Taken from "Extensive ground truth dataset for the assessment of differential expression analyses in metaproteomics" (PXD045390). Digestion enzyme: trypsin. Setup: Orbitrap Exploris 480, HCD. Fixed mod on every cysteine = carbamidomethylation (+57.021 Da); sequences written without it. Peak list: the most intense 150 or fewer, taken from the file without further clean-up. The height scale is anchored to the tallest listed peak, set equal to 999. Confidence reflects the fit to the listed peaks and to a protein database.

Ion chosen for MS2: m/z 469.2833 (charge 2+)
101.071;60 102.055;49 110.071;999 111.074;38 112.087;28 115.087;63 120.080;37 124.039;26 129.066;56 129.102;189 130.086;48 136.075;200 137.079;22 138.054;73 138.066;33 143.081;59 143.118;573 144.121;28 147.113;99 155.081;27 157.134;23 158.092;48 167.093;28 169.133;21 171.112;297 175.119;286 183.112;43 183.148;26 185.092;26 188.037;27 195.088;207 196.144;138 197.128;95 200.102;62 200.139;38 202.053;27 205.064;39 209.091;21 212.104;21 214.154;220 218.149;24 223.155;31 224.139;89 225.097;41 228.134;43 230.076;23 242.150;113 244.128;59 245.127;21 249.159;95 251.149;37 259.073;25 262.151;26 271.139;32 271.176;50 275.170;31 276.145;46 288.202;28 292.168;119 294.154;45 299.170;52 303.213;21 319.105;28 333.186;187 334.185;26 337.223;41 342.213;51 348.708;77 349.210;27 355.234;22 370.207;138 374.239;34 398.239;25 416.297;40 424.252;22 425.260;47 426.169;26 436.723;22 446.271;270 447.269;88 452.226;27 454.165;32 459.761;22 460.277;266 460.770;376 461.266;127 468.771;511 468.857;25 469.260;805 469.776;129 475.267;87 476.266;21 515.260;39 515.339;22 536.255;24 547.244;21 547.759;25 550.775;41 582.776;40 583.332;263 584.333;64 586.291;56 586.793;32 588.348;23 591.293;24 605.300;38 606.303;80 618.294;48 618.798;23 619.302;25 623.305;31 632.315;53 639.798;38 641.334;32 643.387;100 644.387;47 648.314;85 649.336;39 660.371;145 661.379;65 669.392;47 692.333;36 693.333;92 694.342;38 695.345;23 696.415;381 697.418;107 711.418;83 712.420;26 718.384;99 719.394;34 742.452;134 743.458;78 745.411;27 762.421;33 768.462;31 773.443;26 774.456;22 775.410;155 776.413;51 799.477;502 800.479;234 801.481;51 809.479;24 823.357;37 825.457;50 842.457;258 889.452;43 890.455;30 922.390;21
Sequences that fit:
#1 QILHIASR | 99%
Mass error: +1.6 ppm
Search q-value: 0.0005
Order not fixed by the main ion series: Q1-I2
Annotated peaks:
ion	m/z
immonium H	110.071
y6	696.415
precursor-NH3^2	460.770
y1	175.119
y4	446.271
precursor-H2O^2	460.277
y5	583.332
a2	214.154
y3	333.186
y5^2	292.168
b2	242.150
y6+i	697.418
b2-H2O	224.139
b4-NH3	475.267
y6^2	348.708
y5+i	584.333
a1	101.071
y1-NH3	158.092
b3-H2O	337.223
immonium H+i	111.074
immonium R-NH3	112.087
y6^2+i	349.210
y2	262.151
b5-NH3	588.348
b3	355.234
y2-NH3	245.127
b4-NH3+i	476.266
Likely co-fragmented peptide: HGVQNLLR (2+), giving b2 195.088, y2 288.202, b3 294.154, b5 536.255, y5 643.387, b6 649.336, y6 742.452, b7 762.421, y7 799.477